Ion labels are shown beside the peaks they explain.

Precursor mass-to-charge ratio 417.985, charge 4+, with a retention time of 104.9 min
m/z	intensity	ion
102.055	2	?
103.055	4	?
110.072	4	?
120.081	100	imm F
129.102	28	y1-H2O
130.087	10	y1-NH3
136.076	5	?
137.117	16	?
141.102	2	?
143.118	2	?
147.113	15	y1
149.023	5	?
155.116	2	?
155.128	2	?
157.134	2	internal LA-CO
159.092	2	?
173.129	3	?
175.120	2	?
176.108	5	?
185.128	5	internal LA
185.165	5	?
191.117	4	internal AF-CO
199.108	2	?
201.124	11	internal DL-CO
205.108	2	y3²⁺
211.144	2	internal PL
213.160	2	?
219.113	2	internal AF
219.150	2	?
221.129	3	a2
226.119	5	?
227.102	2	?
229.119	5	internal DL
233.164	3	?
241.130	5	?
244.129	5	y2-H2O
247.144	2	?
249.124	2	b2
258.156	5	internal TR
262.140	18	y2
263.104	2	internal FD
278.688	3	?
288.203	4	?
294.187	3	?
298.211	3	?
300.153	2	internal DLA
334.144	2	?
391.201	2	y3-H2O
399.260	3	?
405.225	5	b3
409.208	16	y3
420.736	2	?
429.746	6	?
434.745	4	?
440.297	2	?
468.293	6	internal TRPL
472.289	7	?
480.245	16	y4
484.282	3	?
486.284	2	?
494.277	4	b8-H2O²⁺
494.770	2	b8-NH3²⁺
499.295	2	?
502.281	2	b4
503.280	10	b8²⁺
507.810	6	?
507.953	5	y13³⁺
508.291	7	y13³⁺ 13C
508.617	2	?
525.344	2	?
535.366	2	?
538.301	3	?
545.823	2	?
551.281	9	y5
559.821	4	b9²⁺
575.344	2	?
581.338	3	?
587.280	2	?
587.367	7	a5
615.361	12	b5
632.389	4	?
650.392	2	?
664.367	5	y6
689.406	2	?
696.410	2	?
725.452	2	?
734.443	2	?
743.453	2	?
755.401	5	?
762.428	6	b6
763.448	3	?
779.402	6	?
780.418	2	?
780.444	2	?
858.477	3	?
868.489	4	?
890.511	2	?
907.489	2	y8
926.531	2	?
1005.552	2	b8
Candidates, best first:
#1 FTRPLFKDLAAFDK [near certain]
Molecular formula: C80H121N19O20
Backbone bonds with an ion: 12 of 13
Protein match: Leukotriene A-4 hydrolase (LTA4H, P09960)
Taxon: Homo sapiens
Order not fixed by the main ion series: K7-D8

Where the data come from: The biological material was derived from Homo sapiens. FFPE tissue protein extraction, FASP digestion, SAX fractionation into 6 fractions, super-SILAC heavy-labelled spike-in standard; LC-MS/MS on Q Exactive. Experimental condition: material: prostate tissue, FFPE radical prostatectomy; extract: whole cell protein extract, FASP digest; method: super-SILAC spike-in, SAX fractionation, Q Exactive. Proteolytic enzyme: trypsin. Spectra were acquired by HCD fragmentation.